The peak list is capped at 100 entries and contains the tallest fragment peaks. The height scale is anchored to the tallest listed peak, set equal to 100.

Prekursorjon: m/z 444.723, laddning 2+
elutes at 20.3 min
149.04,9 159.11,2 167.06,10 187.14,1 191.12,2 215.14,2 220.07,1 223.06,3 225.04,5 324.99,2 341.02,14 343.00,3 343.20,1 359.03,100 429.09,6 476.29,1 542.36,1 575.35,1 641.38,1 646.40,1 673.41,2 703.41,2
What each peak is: {"a2": 220.07, "y5": 641.38}
Suggested sequence: C(cam)SPFHLK 60%

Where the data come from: Biological source: Mus musculus. Sample conditions: material: liver; time: adult; extract: 80S ribosome (monosome) proteins. The proteins underwent trypsin digestion. Precursors were fragmented using HCD; instrument: Orbitrap Fusion Lumos.